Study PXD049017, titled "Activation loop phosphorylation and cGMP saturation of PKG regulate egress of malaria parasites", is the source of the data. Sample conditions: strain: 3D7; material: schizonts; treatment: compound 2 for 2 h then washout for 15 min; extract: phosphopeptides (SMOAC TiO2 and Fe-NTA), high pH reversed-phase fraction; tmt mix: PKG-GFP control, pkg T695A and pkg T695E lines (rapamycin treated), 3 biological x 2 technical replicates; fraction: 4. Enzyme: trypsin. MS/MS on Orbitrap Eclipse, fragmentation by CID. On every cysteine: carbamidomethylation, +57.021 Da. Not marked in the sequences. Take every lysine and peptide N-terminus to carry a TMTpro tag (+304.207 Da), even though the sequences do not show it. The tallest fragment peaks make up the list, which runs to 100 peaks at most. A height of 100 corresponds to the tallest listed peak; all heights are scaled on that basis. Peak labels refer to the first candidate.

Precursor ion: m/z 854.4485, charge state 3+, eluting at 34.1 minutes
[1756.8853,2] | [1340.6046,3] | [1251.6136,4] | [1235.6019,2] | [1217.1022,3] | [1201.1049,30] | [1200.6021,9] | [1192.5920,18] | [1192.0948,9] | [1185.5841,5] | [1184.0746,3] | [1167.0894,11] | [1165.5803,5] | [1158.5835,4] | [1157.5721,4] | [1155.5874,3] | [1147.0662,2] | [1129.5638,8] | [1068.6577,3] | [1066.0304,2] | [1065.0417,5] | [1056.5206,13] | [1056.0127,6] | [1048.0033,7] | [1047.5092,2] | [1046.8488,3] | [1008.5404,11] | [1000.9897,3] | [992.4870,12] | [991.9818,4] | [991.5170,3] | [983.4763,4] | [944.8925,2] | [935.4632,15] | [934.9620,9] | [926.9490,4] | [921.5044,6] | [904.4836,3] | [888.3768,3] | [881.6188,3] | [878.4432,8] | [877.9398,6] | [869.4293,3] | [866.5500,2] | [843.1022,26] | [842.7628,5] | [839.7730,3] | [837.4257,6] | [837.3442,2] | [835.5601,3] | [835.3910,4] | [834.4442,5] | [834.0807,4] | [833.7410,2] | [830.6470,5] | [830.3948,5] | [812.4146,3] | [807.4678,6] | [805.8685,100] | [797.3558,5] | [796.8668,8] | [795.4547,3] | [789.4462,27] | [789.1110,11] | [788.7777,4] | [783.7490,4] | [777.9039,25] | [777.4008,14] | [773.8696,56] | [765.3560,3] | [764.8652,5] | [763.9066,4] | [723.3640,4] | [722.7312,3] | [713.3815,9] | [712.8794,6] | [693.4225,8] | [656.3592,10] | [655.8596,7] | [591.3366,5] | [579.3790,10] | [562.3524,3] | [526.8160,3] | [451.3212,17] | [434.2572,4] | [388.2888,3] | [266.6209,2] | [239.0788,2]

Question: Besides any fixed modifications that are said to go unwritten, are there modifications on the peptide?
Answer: Modifications to report: none.

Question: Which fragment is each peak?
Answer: b1 434.2572; y1 451.3212; b4^2 526.8160; y2-NH3 562.3524; y2 579.3790; b5^2 591.3366; b6^2 655.8596; b6^2 M+1 656.3592; y3 693.4225; b7^2 712.8794; b7^2 M+1 713.3815; b8^2 777.4008; b8^2 M+1 777.9039; y4 807.4678; b10-NH3^2 869.4293; b10^2 877.9398; b10^2 M+1 878.4432; y5-NH3 904.4836; y5 921.5044; b11^2 934.9620; b11^2 M+1 935.4632; b12-NH3^2 983.4763; y6-NH3 991.5170; b12^2 991.9818; y6 1008.5404; b13^2 1056.0127; b13^2 M+1 1056.5206

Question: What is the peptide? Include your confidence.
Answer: EKGEEENESNNNQK, 0.99

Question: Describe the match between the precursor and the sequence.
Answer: Error +1.9 ppm vs. calculated m/z 854.4468.

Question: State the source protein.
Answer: Protein transport protein SEC16, putative (PF3D7_1119900, Q8IIG8), residues 392 to 405.